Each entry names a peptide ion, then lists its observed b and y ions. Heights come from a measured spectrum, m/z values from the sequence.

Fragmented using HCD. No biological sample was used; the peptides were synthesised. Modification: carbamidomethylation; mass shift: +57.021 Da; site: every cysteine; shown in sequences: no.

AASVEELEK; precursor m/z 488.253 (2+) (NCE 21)
-----
* 143.08,53 b2+
* 147.11,15 y1+
* 230.11,12 b3+
* 276.16,5 y2+
* 329.18,4 b4+
* 417.22,27 y7++
* 452.73,10 y8++
* 518.28,7 y4+
* 647.32,47 y5+
* 746.39,15 y6+
* 833.43,100 y7+
* 904.46,5 y8+
-----

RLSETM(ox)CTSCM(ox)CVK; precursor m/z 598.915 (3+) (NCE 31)
-----
* 147.11,57 y1+
* 367.68,12 b6++
* 400.66,10 y6++
* 406.21,11 y3+
* 486.27,30 b4+
* 553.25,13 y4+
* 587.31,57 b5+
* 713.28,34 y5+
* 734.35,80 b6+
* 800.31,100 y6+
* 894.38,12 b7+
* 901.36,33 y7+
* 995.43,9 b8+
* 1061.39,35 y8+
* 1242.49,10 b10+
-----

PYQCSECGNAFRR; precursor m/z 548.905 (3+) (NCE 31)
-----
* 175.12,12 y1+
* 261.12,19 b2+
* 360.70,2 y6++
* 389.18,7 b3+
* 440.71,7 y7++
* 505.24,5 y8++
* 628.77,60 y10++
* 692.80,97 y11++
* 774.33,100 y12++
-----

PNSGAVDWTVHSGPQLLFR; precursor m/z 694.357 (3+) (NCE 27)
-----
* 175.12,11 y1+
* 212.10,100 b2+
* 299.14,37 b3+
* 322.19,10 y2+
* 526.26,12 b6+
* 527.79,36 y9++
* 577.33,9 y10++
* 582.78,15 b11++
* 720.89,31 y12++
* 773.47,17 y6+
* 778.40,39 y13++
* 827.94,41 y14++
* 830.49,38 y7+
* 891.97,31 y16++
* 917.52,62 y8+
* 935.48,60 y17++
* 992.51,65 y18++
* 1054.58,43 y9+
* 1254.70,16 y11+
-----

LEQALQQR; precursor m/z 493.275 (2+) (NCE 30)
-----
* 175.12,22 y1+
* 243.13,32 b2+
* 303.18,21 y2+
* 371.19,17 b3+
* 372.21,5 y6++
* 431.24,34 y3+
* 442.23,5 b4+
* 544.32,41 y4+
* 615.36,65 y5+
* 743.42,100 y6+
* 872.46,17 y7+
-----

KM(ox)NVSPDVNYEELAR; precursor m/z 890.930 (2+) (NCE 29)
-----
* 175.12,14 y1+
* 246.16,4 y2+
* 276.14,9 b2+
* 359.24,7 y3+
* 390.18,1 b3+
* 444.22,5 b8++
* 488.28,8 y4+
* 489.25,9 b4+
* 576.28,11 b5+
* 603.29,6 y10++
* 617.33,5 y5+
* 646.81,2 y11++
* 753.37,1 y13++
* 780.39,7 y6+
* 788.36,4 b7+
* 826.88,2 y14++
* 894.43,13 y7+
* 993.50,27 y8+
* 1108.53,9 y9+
* 1205.58,100 y10+
* 1292.61,93 y11+
* 1391.68,17 y12+
* 1505.72,29 y13+
* 1652.76,4 y14+
-----

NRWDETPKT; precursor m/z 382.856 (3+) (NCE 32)
-----
* 120.07,21 y1+
* 173.11,10 y3++
* 248.16,44 y2+
* 271.15,34 b2+
* 345.21,82 y3+
* 446.26,15 y4+
* 457.23,11 b3+
* 572.26,100 b4+
* 701.30,45 b5+
-----

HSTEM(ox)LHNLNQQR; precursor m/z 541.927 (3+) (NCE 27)
-----
* 175.12,8 y1+
* 225.10,36 b2+
* 301.62,4 b5++
* 303.18,4 y2+
* 386.71,1 y6++
* 426.69,33 b7++
* 431.24,6 y3+
* 455.24,25 y7++
* 483.71,36 b8++
* 511.78,4 y8++
* 540.25,15 b9++
* 545.28,33 y4+
* 585.30,8 y9++
* 597.27,6 b10++
* 602.22,8 b5+
* 649.82,5 y10++
* 658.36,34 y5+
* 661.30,5 b11++
* 700.34,51 y11++
* 715.31,17 b6+
* 725.33,3 b12++
* 743.86,100 y12++
* 772.41,63 y6+
* 852.37,2 b7+
* 909.46,10 y7+
* 1022.55,2 y8+
-----